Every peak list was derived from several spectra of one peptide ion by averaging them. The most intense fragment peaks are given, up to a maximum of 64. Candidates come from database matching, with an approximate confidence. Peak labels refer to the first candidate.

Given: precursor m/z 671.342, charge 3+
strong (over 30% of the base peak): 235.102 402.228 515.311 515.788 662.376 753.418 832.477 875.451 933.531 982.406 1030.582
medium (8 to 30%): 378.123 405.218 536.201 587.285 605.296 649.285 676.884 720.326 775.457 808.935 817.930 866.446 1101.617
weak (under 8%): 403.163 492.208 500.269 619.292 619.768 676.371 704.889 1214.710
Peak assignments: [(402.228, "y4"), (515.311, "y5"), (662.376, "y6"), (775.457, "y7"), (832.477, "y8"), (933.531, "y9"), (1030.582, "y10"), (515.788, "y10^2"), (1101.617, "y11"), (1214.710, "y12"), (676.371, "y13^2"), (704.889, "y14^2"), (753.418, "y15^2"), (817.930, "y16^2"), (875.451, "y17^2"), (378.123, "b3"), (982.406, "b9"), (808.935, "y16-18^2"), (866.446, "y17-18^2"), (235.102, "a2"), (405.218, "int(PGHL)")]
ID: DFDEPGHLAPTGLFLGPTK (firm, 99%)
Mods: none; Formula: C93H138N22O28; Calculated mass: 2011.0051 Da; Matched intensity: 83%; Order not fixed by the main ion series: D1-F2, G16-K19

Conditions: The sample is from Zea mays. Fragmentation was done with CID.